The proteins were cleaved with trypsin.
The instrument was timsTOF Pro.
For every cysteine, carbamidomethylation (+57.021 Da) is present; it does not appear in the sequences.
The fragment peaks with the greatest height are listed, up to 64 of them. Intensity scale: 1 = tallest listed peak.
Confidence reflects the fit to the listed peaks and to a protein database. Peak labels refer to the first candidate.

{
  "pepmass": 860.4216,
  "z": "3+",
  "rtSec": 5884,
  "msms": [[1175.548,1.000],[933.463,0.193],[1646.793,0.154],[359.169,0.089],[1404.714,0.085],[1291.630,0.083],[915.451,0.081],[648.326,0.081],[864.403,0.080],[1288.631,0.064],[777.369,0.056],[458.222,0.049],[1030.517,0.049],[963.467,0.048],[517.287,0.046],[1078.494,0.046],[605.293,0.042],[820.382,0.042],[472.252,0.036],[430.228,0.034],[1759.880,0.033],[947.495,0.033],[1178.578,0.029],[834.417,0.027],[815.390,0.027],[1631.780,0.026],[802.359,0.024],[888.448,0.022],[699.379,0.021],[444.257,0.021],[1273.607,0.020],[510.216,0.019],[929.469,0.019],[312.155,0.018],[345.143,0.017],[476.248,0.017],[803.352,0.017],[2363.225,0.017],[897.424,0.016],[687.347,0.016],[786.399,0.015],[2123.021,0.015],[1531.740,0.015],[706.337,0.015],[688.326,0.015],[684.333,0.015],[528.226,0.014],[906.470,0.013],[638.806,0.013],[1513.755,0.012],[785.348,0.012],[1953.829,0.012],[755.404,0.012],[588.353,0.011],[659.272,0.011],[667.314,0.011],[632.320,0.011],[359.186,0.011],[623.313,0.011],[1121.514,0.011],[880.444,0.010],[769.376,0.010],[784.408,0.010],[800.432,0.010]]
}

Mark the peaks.
int PDV at 312.16 | b4 at 345.14 | int PFN at 359.17 | a5 at 430.23 | b5 at 458.22 | int NIPF at 472.25 | int IFTN at 476.25 | y4 at 517.29 | int PDVSE at 528.23 | b6 at 605.29 | y5 at 648.33 | int PDVSEM at 659.27 | int PFNIPD at 684.33 | b7-H2O at 688.33 | b7 at 706.34 | y6 at 777.37 | b8-NH3 at 803.35 | y14-NH3++ at 815.39 | b8 at 820.38 | y7 at 864.40 | y15++ at 880.44 | b9-H2O at 915.45 | b9 at 933.46 | y8 at 963.47 | b10 at 1030.52 | y9 at 1078.49 | y10 at 1175.55 | b12-H2O at 1273.61 | y11 at 1288.63 | b12 at 1291.63 | b13 at 1404.71 | y13-H2O at 1531.74 | y14 at 1646.79 | y15 at 1759.88

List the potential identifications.
1. ATDGIFTNIPFNIPDVSEMGVWR: 0.99

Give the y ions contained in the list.
y4, y5, y6, y7, y8, y9, y10, y11, y14 and y15.

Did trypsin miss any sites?
The peptide contains none.

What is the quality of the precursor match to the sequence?
We calculate m/z 860.4248, so the error is -3.7 ppm.

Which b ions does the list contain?
b4, b5, b6, b7, b8, b9, b10, b12 and b13.